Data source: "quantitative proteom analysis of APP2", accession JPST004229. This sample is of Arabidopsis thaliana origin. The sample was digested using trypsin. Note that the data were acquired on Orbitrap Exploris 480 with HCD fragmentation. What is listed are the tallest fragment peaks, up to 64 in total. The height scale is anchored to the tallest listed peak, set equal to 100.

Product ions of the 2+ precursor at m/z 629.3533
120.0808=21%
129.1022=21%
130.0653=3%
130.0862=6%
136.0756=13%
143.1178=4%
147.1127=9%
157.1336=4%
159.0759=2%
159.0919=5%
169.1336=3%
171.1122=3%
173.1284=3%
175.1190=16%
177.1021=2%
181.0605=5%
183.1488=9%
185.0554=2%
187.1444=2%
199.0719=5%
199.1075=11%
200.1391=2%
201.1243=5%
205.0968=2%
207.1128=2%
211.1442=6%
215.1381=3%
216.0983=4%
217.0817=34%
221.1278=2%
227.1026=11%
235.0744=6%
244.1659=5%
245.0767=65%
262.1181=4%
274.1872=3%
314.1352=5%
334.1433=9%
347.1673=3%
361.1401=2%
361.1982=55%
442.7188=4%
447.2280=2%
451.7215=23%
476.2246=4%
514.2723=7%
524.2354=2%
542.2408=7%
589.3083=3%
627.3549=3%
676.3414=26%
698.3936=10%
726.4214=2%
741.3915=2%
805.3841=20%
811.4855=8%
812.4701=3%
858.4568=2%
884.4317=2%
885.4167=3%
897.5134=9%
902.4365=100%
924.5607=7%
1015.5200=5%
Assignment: M[Oxidation]SVLIALPGGGAR
Probability correct: 90%
Modifications: oxidation on M1
Share of listed intensity explained: 11%
Backbone bonds with an ion: 7 of 12
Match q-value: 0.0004
Peak labels:
120.0808=21% <none>
129.1022=21% <none>
130.0653=3% <none>
130.0862=6% <none>
136.0756=13% <none>
143.1178=4% <none>
147.1127=9% <none>
157.1336=4% <none>
159.0759=2% <none>
159.0919=5% <none>
169.1336=3% <none>
171.1122=3% <none>
173.1284=3% <none>
175.1190=16% <y1>
177.1021=2% <none>
181.0605=5% <none>
183.1488=9% <none>
185.0554=2% <none>
187.1444=2% <none>
199.0719=5% <none>
199.1075=11% <none>
200.1391=2% <none>
201.1243=5% <none>
205.0968=2% <none>
207.1128=2% <none>
211.1442=6% <none>
215.1381=3% <none>
216.0983=4% <none>
217.0817=34% <none>
221.1278=2% <none>
227.1026=11% <none>
235.0744=6% <b2>
244.1659=5% <none>
245.0767=65% <none>
262.1181=4% <none>
274.1872=3% <none>
314.1352=5% <none>
334.1433=9% <b3>
347.1673=3% <none>
361.1401=2% <none>
361.1982=55% <none>
442.7188=4% <none>
447.2280=2% <b4>
451.7215=23% <none>
476.2246=4% <none>
514.2723=7% <y6>
524.2354=2% <none>
542.2408=7% <none>
589.3083=3% <none>
627.3549=3% <y7>
676.3414=26% <none>
698.3936=10% <y8>
726.4214=2% <b7-H2O>
741.3915=2% <none>
805.3841=20% <none>
811.4855=8% <y9>
812.4701=3% <none>
858.4568=2% <none>
884.4317=2% <none>
885.4167=3% <none>
897.5134=9% <none>
902.4365=100% <none>
924.5607=7% <y10>
1015.5200=5% <none>